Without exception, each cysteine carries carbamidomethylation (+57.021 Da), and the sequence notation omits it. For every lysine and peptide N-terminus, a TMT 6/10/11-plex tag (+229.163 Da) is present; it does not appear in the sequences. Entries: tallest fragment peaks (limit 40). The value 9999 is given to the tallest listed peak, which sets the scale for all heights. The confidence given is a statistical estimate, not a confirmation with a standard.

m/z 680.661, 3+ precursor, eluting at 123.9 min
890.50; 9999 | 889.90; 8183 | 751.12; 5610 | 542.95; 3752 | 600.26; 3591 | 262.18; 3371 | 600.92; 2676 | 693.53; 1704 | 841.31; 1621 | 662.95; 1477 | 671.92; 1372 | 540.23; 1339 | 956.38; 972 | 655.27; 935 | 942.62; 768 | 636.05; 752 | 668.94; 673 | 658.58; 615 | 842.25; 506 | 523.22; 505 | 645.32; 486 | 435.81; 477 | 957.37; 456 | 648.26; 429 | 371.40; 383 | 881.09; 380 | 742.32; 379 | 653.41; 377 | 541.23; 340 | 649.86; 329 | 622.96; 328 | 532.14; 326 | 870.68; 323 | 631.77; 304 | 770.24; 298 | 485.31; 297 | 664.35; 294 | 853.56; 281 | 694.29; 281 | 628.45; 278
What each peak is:
| m/z | ion |
|---|---|
| 262.18 | y2 |
| 371.40 | b4²⁺ |
| 435.81 | b5²⁺ |
| 485.31 | b6²⁺ |
| 523.22 | y4-NH3 |
| 540.23 | y4 |
| 541.23 | y4 M+1 |
| 542.95 | b7²⁺ |
| 600.26 | b8²⁺ |
| 636.05 | b9²⁺ |
| 655.27 | y5 |
| 693.53 | b10²⁺ |
| 751.12 | b11²⁺ |
| 770.24 | y6 |
| 841.31 | y7 |
| 842.25 | y7 M+1 |
| 853.56 | b5-NH3 |
| 889.90 | b13²⁺ |
| 956.38 | y8 |
| 957.37 | y8 M+1 |
Likeliest peptide: IRLEEVDDADDYDSR
Match confidence: 99%
Mods: only the fixed ones | Calculated mass: 2038.9646 Da | Matched intensity: 62% | Backbone bonds with an ion: 9 of 14 | Protein: Calpain-1 catalytic subunit (Capn1, P97571) | Residues: 399-413 | Organism: Rattus norvegicus | Precursor neutral mass: 2038.961 Da | Residues whose order the peaks leave open: I1-E4, Y12-D13, S14-R15

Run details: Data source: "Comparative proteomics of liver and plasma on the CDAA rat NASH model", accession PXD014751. The sample was sourced from Rattus norvegicus. Recorded for this sample: strain: Han Wistar (RjHan:WI); time: 12 weeks on diet; diet: CDAA and CSAA animals mixed in one TMT plex. The sample was digested using trypsin. These are CID spectra acquired on Orbitrap Fusion Lumos. Expect fragment mass errors of up to 0.5 m/z.